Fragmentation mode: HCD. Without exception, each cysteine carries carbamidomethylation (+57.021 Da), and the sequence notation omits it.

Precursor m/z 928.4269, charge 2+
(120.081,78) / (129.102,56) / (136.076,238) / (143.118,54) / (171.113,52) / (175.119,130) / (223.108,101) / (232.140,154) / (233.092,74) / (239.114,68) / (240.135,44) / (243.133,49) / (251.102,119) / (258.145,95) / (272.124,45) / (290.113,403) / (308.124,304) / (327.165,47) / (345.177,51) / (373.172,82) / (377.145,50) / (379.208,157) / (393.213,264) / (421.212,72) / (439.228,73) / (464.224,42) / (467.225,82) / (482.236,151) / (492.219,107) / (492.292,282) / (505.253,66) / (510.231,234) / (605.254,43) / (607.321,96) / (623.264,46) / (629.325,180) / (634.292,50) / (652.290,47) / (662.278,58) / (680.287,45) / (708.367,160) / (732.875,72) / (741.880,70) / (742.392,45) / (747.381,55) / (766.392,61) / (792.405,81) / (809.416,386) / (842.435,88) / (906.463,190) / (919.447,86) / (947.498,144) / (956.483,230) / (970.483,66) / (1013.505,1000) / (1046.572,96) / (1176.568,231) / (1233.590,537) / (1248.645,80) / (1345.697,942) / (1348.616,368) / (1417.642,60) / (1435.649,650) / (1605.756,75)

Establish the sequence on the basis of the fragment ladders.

The neutral mass of the precursor (m/z 928.4269, 2+) is 1854.839 Da.

Here is the y series, read from the C-terminus and starting from water plus a proton (19.018):
y1 175.119: +156.101 = R
y2 232.140: +57.021 = G
y3 379.208: +147.068 = F
y4 492.292: +113.084 = L/I
y5 607.321: +115.029 = D
y6 708.367: +101.046 = T
y7 809.416: +101.049 = T
y8 956.483: +147.067 = F
y9 1013.505: +57.022 = G
y10 1176.568: +163.063 = Y
y11 1233.590: +57.022 = G
y12 1348.616: +115.026 = D
y13 1435.649: +87.033 = S
y15 1605.756: +170.107 = a gap that could be A + V, or G + L/I
From the last y ion to the whole peptide (MH+): 250.09 = a gap that could be S + Y

b-ion series, N-terminus onward, starting at 1.007 (a proton):
b2 251.102: +250.095 = a gap that could be S + Y
b3 308.124: +57.022 = G
b4 421.212: +113.088 = L/I
b6 623.264: +202.052 = a gap that could be D + S
b7 680.287: +57.023 = G

Partial sequence: [250.095]GLSDGYGFTTDLFGR. L = Leu or Ile.

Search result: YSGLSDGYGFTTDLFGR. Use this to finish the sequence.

250.095 = YS (calculated 250.095)
The whole peptide comes to 1854.842 Da, against 1854.839 measured.

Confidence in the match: confident, 99%
What each peak is:
175.119,y(1)+
232.140,y(2)+
379.208,y(3)+
492.292,y(4)+
607.321,y(5)+
708.367,y(6)+
809.416,y(7)+
956.483,y(8)+
1013.505,y(9)+
1176.568,y(10)+
1233.590,y(11)+
1348.616,y(12)+
1435.649,y(13)+
1605.756,y(15)+
251.102,b(2)+
308.124,b(3)+
421.212,b(4)+
623.264,b(6)+
680.287,b(7)+
1417.642,y(13)-H2O+
233.092,b(2)-H2O+
290.113,b(3)-H2O+
605.254,b(6)-H2O+
662.278,b(7)-H2O+
223.108,a(2)+
393.213,a(4)+
652.290,a(7)+
143.118,internal-GL-CO
171.113,internal-GL
240.135,internal-SGL-H2O
258.145,internal-SGL
345.177,internal-SGLS
373.172,internal-GLSD
120.081,immonium F
136.076,immonium Y